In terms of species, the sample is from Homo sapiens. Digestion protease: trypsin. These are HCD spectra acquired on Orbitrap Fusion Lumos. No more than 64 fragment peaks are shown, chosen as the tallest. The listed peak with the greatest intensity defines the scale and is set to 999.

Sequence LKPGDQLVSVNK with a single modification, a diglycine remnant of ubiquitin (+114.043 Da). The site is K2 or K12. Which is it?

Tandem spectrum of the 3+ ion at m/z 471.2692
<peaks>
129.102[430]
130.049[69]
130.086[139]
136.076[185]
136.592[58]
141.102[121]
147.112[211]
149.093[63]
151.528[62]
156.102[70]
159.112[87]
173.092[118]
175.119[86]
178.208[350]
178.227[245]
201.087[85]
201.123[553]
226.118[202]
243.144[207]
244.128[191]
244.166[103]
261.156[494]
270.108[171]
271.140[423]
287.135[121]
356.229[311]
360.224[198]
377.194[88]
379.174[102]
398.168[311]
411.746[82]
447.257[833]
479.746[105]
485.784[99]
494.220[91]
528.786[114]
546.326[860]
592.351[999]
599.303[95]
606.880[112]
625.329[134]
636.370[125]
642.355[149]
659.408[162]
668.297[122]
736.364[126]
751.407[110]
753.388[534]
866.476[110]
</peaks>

Agreement with y4 at 447.257, y5 at 546.326 and b6 at 753.388 is found for K2 but not for K12. The site is K2: LK[GG]PGDQLVSVNK.

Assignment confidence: confident
Identified fragments: {"129.10": "y1-H2O", "130.09": "y1-NH3", "147.11": "y1", "243.14": "y2-H2O", "244.13": "y2-NH3", "261.16": "y2", "270.11": "int(PGD)", "356.23": "b2", "360.22": "y3", "377.19": "b6++", "398.17": "int(PGDQ)", "447.26": "y4", "528.79": "y10++", "546.33": "y5", "625.33": "b5", "659.41": "y6", "736.36": "b6-NH3", "753.39": "b6", "866.48": "b7"}